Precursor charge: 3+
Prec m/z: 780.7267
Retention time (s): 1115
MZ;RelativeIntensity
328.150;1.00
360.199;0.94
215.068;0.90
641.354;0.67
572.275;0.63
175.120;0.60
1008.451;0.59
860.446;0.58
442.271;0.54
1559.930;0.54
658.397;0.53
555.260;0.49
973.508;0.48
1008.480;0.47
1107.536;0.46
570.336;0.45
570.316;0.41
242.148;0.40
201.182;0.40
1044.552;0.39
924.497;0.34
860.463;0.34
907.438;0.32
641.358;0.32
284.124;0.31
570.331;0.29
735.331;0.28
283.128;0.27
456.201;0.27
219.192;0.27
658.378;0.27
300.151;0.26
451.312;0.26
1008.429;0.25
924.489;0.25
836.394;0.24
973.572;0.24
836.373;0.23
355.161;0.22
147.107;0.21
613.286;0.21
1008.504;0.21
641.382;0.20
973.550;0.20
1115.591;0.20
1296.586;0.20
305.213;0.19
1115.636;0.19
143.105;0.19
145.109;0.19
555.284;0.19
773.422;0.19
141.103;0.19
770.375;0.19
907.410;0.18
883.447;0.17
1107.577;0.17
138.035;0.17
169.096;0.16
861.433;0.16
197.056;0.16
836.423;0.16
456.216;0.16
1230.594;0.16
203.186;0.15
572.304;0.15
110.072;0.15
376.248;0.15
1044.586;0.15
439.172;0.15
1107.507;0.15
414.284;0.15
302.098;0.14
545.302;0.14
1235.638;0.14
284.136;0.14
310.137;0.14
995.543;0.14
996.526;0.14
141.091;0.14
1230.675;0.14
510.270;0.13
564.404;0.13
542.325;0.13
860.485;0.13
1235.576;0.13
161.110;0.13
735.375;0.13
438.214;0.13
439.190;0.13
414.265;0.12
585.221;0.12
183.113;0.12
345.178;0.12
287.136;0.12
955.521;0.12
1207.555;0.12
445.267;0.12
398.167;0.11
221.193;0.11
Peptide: [iTRAQ8plex]-HQAPADANDAALSDLQLER at M+1 (confidence 0.50); [iTRAQ8plex]-HQAPADAN[Deamidated]DAALSDLQLER (confidence 0.15); [iTRAQ8plex]-HQAPADAN[Deamidated]DAAISDLQLER (confidence 0.15)
Observed mass: 2339.158 Da (M+1 peak)
Fragment annotation (best match): [(175.120, "y1"), (545.302, "y4"), (658.397, "y5"), (773.422, "y6"), (860.446, "y7"), (973.550, "y8"), (1044.552, "y9"), (1115.591, "y10"), (442.271, "b1"), (570.331, "b2"), (641.358, "b3"), (924.489, "b6"), (555.284, "b8(2+)"), (287.136, "y2-NH3"), (955.521, "y8-H2O"), (1207.555, "b9-NH3"), (414.284, "a1"), (542.325, "a2"), (110.072, "immonium H"), (305.213, "whole tag")]

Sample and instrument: The sample was obtained from Arachis hypogaea. Proteins were proteolysed with trypsin. Measured on TripleTOF 5600.